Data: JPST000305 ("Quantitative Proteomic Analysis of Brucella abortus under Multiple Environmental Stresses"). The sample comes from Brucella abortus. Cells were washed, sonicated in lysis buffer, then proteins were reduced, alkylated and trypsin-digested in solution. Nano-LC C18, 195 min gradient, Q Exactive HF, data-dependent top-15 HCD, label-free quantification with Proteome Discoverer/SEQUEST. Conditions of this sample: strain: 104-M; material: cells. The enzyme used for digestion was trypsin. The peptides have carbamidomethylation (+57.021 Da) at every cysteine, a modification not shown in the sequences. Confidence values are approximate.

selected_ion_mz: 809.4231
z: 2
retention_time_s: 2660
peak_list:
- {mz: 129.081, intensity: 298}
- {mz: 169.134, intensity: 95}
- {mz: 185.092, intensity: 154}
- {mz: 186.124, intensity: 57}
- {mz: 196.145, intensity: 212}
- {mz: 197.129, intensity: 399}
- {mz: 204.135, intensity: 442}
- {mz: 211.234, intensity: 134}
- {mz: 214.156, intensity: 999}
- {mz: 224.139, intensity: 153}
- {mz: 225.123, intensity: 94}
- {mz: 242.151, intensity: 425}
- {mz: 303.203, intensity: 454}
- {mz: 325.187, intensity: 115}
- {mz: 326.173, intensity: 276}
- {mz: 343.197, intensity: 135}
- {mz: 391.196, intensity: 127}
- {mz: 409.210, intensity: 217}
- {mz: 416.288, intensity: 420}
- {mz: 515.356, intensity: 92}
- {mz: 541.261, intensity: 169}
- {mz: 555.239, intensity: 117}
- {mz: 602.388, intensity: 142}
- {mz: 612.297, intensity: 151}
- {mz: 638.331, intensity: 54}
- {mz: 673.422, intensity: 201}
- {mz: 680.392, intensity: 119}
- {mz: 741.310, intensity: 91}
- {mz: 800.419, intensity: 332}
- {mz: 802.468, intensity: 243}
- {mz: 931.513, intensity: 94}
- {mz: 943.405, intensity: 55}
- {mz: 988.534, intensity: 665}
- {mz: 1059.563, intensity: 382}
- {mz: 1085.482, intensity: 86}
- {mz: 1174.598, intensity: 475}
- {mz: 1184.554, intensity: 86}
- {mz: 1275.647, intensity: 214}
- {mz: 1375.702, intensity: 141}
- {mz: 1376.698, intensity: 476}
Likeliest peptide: QITTN(deam)AGEEASVIVGK
How sure: near certain
PTMs: deamidation on N5
Mass error: +3.7 ppm
Explained intensity: 77%
Protein match: Chaperonin GroEL (groEL, P0CB35)
Position in protein: 452-467
Organism: Brucella abortus
Observed mass: 1616.832 Da
Interpreted peaks:
ion	m/z
y2	204.135
y3	303.203
y4	416.288
y5	515.356
y6	602.388
y7	673.422
y8	802.468
y9	931.513
y10	988.534
y11	1059.563
y12	1174.598
y13	1275.647
y13(2+)	638.331
y14	1376.698
b2	242.151
b3	343.197
y2-H2O	186.124
b2-H2O	224.139
b2-NH3	225.123
b3-H2O	325.187
b3-NH3	326.173
b5-H2O	541.261
b6-H2O	612.297
b11-H2O	1085.482
b12-H2O	1184.554
a2	214.156
precursor-H2O(2+)	800.419